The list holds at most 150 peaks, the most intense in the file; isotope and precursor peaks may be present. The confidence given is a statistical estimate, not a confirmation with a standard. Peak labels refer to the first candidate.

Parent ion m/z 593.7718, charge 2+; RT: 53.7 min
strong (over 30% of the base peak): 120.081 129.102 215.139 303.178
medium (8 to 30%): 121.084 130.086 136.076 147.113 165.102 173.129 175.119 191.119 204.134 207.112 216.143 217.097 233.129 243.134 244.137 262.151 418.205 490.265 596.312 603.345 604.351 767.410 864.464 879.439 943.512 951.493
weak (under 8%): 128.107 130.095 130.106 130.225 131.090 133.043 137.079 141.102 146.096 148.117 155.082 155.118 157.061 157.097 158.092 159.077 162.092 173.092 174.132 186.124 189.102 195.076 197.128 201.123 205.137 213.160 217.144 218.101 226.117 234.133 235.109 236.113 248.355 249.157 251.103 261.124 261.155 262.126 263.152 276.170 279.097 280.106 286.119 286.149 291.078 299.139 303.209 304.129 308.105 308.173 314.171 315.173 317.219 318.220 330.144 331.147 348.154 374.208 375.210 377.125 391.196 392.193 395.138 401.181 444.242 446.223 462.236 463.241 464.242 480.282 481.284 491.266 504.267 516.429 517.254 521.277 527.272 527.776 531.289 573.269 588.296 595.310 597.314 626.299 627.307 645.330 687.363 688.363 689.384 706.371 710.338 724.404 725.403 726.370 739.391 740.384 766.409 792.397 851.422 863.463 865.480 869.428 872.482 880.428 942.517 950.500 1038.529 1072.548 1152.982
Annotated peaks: [(175.119, "y1"), (303.178, "y3"), (418.205, "y4"), (531.289, "y5"), (645.330, "y6"), (792.397, "y7"), (879.439, "y8"), (308.105, "b2"), (395.138, "b3"), (158.092, "y1-NH3"), (286.149, "y3-NH3"), (401.181, "y4-NH3"), (377.125, "b3-H2O"), (462.236, "internal-SFNI"), (120.081, "imm. F"), (133.043, "imm. C(cam)"), (121.084, "imm. F+i"), (463.241, "internal-SFNI+i")]
Putative IDs:
1. FC[+57.0215]SFNIDGAR - 0.99
Elemental formula: C51H75N15O16S; Monoisotopic mass: 1185.5237 Da; Explained intensity: 26%; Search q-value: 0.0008; Protein: Thioredoxin (trxA, Q73PQ3); Organism: Treponema denticola; Residues whose order the peaks leave open: F1-C2, G8-A9
Another precursor seems to contribute: LEAFKDYLGK (2+, m/z 592.32): y1 147.113, y2 204.134, b2 243.134, b3 314.171, y3 317.219, y4 480.282, y5 595.310

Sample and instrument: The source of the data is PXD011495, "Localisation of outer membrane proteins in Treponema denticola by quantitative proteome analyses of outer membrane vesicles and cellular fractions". In terms of species, the sample is from Treponema denticola ATCC 35405. Digested with trypsin. Measured on Q Exactive.